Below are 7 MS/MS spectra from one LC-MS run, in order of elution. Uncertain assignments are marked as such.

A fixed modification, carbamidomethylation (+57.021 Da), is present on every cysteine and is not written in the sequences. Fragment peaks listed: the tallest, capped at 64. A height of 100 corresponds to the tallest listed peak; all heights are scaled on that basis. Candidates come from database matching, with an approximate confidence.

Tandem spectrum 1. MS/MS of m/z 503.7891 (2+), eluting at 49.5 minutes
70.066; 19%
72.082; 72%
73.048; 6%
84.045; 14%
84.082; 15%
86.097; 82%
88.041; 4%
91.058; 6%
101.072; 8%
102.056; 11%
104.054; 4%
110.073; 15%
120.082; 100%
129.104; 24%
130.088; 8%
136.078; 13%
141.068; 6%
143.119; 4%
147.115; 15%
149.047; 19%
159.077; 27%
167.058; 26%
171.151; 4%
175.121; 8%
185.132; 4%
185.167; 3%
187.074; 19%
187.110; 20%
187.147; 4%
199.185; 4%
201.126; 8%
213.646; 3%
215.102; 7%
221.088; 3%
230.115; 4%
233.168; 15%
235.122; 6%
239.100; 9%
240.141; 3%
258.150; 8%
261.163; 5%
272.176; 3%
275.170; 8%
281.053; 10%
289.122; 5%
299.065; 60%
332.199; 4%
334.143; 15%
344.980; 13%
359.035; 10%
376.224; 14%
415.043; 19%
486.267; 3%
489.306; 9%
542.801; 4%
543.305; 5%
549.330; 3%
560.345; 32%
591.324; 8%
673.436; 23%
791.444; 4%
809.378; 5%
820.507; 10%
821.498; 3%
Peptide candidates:
1. DAFLALTQK | secure
Error: +14.0 ppm
Explained intensity: 51%
Taxon: Homo sapiens
Precursor neutral mass: 1005.564 Da
Matched peaks: 84.045 is imm. Q-NH3 | 84.082 is imm. K-NH3 | 86.097 is imm. L/I | 88.041 is a1 | 101.072 is imm. Q | 120.082 is imm. F | 129.104 is y1-H2O | 130.088 is y1-NH3 | 147.115 is y1 | 159.077 is a2 | 185.132 is internal LA | 187.074 is b2 | 230.115 is internal TQ | 233.168 is internal FL-CO | 258.150 is y2-NH3 | 261.163 is internal FL | 275.170 is y2 | 332.199 is internal AFL | 334.143 is b3 | 376.224 is y3 | 489.306 is y4 | 560.345 is y5 | 673.436 is y6 | 820.507 is y7

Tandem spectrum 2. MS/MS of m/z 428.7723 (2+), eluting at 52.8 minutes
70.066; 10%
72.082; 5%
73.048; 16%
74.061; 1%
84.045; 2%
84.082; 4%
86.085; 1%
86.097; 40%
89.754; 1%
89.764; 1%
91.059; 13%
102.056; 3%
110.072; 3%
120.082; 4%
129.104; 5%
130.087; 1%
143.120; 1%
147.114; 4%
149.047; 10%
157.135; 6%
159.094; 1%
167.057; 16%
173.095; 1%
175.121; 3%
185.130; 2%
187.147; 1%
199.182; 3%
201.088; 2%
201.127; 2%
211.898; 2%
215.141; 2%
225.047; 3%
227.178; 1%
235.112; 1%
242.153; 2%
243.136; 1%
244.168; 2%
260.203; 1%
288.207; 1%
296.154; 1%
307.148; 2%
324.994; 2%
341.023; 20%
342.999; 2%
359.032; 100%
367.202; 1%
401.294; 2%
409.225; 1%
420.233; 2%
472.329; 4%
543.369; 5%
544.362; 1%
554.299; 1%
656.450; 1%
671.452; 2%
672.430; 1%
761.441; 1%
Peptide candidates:
1. EALAALLR | probable
Error: +14.3 ppm
Explained intensity: 20%
Taxon: Homo sapiens
Precursor neutral mass: 855.530 Da
Matched peaks: 84.045 is imm. E-H2O | 86.097 is imm. L/I | 102.056 is a1 | 173.095 is a2 | 175.121 is y1 | 201.088 is b2 | 288.207 is y2 | 367.202 is b4-H2O | 401.294 is y3 | 472.329 is y4 | 543.369 is y5 | 656.450 is y6

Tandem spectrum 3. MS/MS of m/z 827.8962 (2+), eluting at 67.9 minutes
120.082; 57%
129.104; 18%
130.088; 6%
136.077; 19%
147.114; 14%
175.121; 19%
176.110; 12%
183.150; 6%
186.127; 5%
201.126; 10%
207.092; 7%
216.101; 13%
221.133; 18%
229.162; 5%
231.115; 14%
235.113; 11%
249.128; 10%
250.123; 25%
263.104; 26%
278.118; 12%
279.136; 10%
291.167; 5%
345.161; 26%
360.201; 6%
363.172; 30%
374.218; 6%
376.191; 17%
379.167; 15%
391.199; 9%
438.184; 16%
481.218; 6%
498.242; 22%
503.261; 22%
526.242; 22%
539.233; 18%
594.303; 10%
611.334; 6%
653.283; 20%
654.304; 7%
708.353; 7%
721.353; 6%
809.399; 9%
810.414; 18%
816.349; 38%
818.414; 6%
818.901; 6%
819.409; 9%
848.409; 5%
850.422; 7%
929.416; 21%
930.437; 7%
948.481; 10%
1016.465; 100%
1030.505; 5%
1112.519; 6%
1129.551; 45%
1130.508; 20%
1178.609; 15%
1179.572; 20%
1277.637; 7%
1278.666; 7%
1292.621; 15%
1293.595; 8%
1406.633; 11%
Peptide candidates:
1. FTNYISLYNTCMK | secure
Error: +14.9 ppm
Explained intensity: 66%
Taxon: Homo sapiens
Precursor neutral mass: 1653.778 Da
Matched peaks: 120.082 is imm. F | 129.104 is y1-H2O | 130.088 is y1-NH3 | 136.077 is imm. Y | 147.114 is y1 | 201.126 is internal IS | 216.101 is internal TN | 221.133 is a2 | 231.115 is b2-H2O | 249.128 is b2 | 250.123 is internal NY-CO | 278.118 is internal NY | 345.161 is b3-H2O | 363.172 is b3 | 379.167 is internal TNY | 391.199 is internal NYI | 438.184 is y3 | 498.242 is a4 | 526.242 is b4 | 539.233 is y4 | 653.283 is y5 | 708.353 is b6-H2O | 816.349 is y6 | 818.901 is precursor-H2O^2+ | 819.409 is precursor-H2O^2+ iso1 | 929.416 is y7 | 1016.465 is y8 | 1112.519 is y9-NH3 | 1129.551 is y9 | 1292.621 is y10 | 1406.633 is y11

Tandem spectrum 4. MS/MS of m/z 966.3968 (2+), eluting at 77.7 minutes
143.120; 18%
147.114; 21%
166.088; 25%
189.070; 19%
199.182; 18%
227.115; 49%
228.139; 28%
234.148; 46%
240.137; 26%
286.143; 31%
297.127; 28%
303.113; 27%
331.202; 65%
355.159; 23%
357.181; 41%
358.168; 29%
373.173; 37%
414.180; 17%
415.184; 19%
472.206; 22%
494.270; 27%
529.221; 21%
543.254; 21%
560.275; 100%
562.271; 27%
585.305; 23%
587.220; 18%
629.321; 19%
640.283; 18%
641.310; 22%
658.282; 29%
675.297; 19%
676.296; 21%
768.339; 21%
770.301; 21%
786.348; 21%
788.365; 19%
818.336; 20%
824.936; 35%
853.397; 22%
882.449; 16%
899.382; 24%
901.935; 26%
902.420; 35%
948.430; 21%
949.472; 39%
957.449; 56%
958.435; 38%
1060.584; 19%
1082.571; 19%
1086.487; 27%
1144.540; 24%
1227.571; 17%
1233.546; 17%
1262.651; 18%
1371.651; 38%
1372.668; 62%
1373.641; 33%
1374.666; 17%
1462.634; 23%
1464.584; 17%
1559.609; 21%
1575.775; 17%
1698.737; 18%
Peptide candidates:
1. EKDPGMGAMGGMGGGMGGGMF | probable
Error: +14.8 ppm
Explained intensity: 19%
Taxon: Homo sapiens
Precursor neutral mass: 1930.779 Da
Matched peaks: 166.088 is y1 | 240.137 is b2-H2O | 297.127 is y2 | 355.159 is b3-H2O | 373.173 is b3 | 640.283 is b6-H2O | 658.282 is b6 | 768.339 is b8-H2O | 770.301 is y9 | 786.348 is b8 | 818.336 is b19^2+ | 899.382 is b9-H2O | 1464.584 is b16 | 1559.609 is y18

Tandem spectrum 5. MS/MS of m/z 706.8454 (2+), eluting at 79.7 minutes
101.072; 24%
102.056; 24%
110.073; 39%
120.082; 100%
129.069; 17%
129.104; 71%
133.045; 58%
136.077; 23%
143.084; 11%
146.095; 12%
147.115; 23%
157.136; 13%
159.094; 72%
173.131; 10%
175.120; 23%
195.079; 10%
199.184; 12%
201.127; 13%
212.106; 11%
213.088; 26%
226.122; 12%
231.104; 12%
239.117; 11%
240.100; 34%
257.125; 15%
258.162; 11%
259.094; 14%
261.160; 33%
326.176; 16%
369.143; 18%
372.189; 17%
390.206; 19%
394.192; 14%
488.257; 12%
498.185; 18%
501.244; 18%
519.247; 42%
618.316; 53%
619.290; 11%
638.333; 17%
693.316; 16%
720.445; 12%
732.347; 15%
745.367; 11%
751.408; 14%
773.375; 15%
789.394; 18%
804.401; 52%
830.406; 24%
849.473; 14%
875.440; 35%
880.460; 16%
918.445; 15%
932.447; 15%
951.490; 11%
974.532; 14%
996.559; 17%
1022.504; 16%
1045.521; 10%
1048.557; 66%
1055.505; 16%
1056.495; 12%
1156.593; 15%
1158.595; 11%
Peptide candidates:
1. GFCPAELFTNTR | probable
Error: +14.7 ppm
Explained intensity: 25%
Taxon: Homo sapiens
Precursor neutral mass: 1411.676 Da
Matched peaks: 102.056 is imm. E | 120.082 is imm. F | 133.045 is imm. C(cam) | 175.120 is y1 | 258.162 is y2-H2O | 390.206 is y3 | 638.333 is y5 | 751.408 is y6 | 880.460 is y7 | 951.490 is y8 | 1048.557 is y9

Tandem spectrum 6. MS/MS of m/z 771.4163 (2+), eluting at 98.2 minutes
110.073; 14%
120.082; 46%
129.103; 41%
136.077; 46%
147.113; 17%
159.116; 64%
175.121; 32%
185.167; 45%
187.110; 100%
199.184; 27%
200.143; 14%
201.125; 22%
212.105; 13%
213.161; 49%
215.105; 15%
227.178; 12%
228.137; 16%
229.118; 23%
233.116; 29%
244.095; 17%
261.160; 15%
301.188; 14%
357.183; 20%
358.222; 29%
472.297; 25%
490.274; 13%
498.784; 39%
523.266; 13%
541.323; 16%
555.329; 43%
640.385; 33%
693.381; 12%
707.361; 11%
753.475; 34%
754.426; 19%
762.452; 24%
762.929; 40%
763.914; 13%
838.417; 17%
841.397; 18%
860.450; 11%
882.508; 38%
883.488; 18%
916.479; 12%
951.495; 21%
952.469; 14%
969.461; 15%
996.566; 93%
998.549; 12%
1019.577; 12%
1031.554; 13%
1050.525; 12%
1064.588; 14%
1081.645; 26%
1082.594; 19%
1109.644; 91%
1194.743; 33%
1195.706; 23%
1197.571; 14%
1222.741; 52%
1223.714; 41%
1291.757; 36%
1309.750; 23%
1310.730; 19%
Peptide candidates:
1. AATSFILMTTFPNK | favoured
Precursor neutral mass: 1540.818 Da
Matched peaks: 120.082 is imm. F | 129.103 is y1-H2O | 147.113 is y1 | 261.160 is y2 | 707.361 is y6 | 838.417 is y7 | 951.495 is y8 | 1064.588 is y9

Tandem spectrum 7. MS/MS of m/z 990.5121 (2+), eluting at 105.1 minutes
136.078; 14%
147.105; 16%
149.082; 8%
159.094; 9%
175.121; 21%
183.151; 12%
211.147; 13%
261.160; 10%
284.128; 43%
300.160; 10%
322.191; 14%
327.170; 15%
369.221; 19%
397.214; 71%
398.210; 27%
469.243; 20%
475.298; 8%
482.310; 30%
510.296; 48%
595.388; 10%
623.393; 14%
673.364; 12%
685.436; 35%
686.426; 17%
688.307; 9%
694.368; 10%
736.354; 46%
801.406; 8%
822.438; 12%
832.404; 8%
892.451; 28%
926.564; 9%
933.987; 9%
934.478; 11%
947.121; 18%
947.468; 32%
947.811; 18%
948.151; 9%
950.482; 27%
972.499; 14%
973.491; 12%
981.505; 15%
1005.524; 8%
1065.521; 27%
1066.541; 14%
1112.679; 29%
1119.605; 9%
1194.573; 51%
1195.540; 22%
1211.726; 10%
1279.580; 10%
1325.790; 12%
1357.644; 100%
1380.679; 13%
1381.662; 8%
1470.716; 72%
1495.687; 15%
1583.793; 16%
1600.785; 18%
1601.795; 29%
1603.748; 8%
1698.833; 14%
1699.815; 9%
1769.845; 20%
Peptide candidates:
1. LPADILYEDQQCLVFR | secure
Error: +13.8 ppm
Explained intensity: 50%
Taxon: Homo sapiens
Precursor neutral mass: 1979.010 Da
Matched peaks: 136.078 is imm. Y | 175.121 is y1 | 183.151 is a2 | 211.147 is b2 | 284.128 is internal PAD | 300.160 is internal ADI | 322.191 is y2 | 397.214 is b4 | 510.296 is b5 | 595.388 is a6 | 623.393 is b6 | 673.364 is internal PADILY | 694.368 is y5 | 822.438 is y6 | 950.482 is y7 | 981.505 is precursor-H2O^2+ | 1065.521 is y8 | 1194.573 is y9 | 1357.644 is y10 | 1470.716 is y11 | 1583.793 is y12 | 1698.833 is y13 | 1769.845 is y14

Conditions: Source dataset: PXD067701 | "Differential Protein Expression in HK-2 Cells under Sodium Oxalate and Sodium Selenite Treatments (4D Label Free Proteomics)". The analysed material came from Homo sapiens. The proteins were cleaved with trypsin. Run on Q Exactive, fragmented with HCD.